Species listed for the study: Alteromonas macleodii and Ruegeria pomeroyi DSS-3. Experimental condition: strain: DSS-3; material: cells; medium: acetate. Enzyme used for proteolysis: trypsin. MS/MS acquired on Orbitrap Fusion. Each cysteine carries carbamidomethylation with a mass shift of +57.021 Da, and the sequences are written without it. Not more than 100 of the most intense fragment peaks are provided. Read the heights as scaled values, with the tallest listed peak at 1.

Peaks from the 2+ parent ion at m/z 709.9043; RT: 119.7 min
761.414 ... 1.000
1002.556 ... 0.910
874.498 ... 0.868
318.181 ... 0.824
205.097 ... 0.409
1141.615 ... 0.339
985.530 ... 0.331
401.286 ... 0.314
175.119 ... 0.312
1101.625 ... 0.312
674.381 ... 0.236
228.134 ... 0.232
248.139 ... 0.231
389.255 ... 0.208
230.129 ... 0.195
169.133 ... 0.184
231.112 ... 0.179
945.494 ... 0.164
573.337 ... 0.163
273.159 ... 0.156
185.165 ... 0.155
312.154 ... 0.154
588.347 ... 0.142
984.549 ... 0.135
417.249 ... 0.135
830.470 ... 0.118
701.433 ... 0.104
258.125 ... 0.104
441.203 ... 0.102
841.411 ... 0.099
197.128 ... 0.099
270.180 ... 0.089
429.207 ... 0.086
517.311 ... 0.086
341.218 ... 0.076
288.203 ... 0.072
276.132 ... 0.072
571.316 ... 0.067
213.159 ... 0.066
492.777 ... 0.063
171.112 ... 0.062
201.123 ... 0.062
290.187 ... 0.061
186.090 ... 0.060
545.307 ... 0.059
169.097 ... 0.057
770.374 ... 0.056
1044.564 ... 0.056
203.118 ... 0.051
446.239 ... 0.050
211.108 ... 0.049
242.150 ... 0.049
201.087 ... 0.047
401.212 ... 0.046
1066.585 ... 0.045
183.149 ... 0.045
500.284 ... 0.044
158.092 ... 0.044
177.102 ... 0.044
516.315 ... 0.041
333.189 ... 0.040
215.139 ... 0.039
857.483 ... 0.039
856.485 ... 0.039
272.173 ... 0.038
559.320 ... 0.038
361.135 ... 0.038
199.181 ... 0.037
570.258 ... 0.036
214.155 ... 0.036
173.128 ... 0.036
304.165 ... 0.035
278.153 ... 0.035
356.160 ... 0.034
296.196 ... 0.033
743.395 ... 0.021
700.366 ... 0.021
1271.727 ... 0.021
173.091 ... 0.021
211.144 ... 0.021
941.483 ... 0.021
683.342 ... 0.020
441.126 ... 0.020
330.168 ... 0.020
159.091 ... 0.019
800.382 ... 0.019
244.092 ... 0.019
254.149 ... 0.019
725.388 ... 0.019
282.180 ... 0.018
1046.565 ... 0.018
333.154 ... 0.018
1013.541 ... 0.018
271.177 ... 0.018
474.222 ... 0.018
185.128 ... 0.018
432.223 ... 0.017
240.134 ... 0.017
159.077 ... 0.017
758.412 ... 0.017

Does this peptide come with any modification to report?
Nope.

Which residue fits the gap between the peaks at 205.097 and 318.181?
The interval measures 113.084 and matches leucine or isoleucine (L/I), residue mass 113.084.

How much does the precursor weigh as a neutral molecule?
1417.794 Da, the result of (m/z minus 1.00728) times 2.

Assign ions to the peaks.
158.092 -> y1-NH3; 159.077 -> TG internal; 171.112 -> GL internal; 173.128 -> LS-CO internal; 175.119 -> y1; 177.102 -> a2; 185.165 -> LV-CO internal; 201.123 -> LS internal; 205.097 -> b2; 213.159 -> LV internal; 214.155 -> QL-CO internal; 228.134 -> VQ internal; 242.150 -> QL internal; 270.180 -> GLV internal; 271.177 -> y2-NH3; 288.203 -> y2; 290.187 -> a3; 318.181 -> b3; 341.218 -> LVQ internal; 361.135 -> STGD internal; 389.255 -> a4; 401.286 -> y3; 417.249 -> b4; 492.777 -> y9-H2O++; 516.315 -> y4; 517.311 -> a5; 545.307 -> b5; 573.337 -> y5; 674.381 -> y6; 761.414 -> y7; 856.485 -> y8-H2O; 857.483 -> y8-H2O isotope; 874.498 -> y8; 984.549 -> y9-H2O; 985.530 -> y9-NH3; 1002.556 -> y9; 1101.625 -> y10; 1271.727 -> y12

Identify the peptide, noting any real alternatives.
{"FGLVQLSTGDLLR": 0.99}

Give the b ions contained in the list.
b2, b3, b4 and b5.

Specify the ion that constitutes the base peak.
The peak at m/z 761.414 is the ion y7, which here means the last 7 residues (STGDLLR), charge 1+.

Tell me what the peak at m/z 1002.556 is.
m/z 1002.556 is identified as y9, representing the last 9 residues (QLSTGDLLR), charge 1+.